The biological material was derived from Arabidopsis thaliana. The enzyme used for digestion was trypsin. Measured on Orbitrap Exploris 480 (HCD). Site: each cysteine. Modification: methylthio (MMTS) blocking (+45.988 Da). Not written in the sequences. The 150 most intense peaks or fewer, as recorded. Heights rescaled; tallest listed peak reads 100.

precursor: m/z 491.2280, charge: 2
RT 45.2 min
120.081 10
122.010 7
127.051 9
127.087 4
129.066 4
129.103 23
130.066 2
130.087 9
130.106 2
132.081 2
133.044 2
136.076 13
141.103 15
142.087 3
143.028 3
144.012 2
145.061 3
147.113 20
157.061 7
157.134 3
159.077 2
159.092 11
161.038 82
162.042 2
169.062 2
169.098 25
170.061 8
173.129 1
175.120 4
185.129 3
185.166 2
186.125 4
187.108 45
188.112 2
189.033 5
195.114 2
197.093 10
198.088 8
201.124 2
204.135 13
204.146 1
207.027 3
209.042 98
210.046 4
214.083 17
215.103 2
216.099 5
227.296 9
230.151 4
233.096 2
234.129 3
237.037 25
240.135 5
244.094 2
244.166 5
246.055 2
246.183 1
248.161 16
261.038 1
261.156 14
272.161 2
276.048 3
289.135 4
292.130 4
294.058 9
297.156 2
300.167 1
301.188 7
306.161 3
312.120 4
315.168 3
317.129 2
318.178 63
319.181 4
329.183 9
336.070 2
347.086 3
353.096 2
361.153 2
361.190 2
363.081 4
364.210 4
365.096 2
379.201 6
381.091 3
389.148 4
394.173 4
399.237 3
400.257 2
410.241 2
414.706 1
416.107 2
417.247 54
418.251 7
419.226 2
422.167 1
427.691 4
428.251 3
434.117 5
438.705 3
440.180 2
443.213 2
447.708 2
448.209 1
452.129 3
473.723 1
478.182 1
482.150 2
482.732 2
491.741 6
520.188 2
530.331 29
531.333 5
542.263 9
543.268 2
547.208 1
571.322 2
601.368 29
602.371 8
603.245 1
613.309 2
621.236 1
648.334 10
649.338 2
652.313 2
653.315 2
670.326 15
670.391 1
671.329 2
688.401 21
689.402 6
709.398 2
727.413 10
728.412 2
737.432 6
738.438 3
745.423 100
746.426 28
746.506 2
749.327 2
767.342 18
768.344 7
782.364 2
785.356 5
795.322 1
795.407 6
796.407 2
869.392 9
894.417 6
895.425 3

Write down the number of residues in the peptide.
Number of residues: 11.

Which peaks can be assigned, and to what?
- y9, 745.423
- a2, 209.042
- y4, 318.178
- y5, 417.247
- y2-NH3, 187.108
- y6, 530.331
- y7, 601.368
- y9 13C, 746.426
- b2, 237.037
- y1-H2O, 129.103
- y8, 688.401
- y1, 147.113
- y3, 261.156
- y2, 204.135
- y9-H2O, 727.413
- y1-NH3, 130.087
- internal-GSAI, 329.183
- b3, 294.058
- internal-GS-H2O, 127.051
- internal-GSA-H2O, 198.088
- y7 13C, 602.371
- y5 13C, 418.251
- y7 2+, 301.188
- y10, 894.417
- y8 13C, 689.402
- y6 13C, 531.333
- b5-H2O, 434.117
- internal-GSA, 216.099
- a2 13C, 210.046
- b4-H2O, 363.081
- y4 13C, 319.181
- y2-H2O, 186.125
- y9-H2O 2+, 364.210
- b3-H2O, 276.048
- y10 13C, 895.425
- internal-AI-CO, 157.134
- internal-CG, 207.027
- internal-GS, 145.061
- y10-H2O 2+, 438.705
- internal-AI, 185.129
- b4, 381.091
- b5, 452.129
- y9-H2O 13C, 728.412
- internal-CGSA, 365.096
- y2-NH3 13C, 188.112
- internal-SAI, 272.161
- a4, 353.096
- y1-H2O 13C, 130.106
- internal-SA, 159.077
- y8-H2O, 670.391
- y4-H2O, 300.167

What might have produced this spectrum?
SCGSAIVGGGK
Match probability: 99%

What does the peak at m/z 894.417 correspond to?
The peak at m/z 894.417 is assigned to y10, which represents the last 10 residues (CGSAIVGGGK), charge 1+.

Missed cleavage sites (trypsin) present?
None present.

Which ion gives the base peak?
Assignment for m/z 745.423: y9, i.e. the last 9 residues (GSAIVGGGK), charge 1+.

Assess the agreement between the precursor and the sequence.
Against the calculated m/z of 491.2282, the error is -0.5 ppm.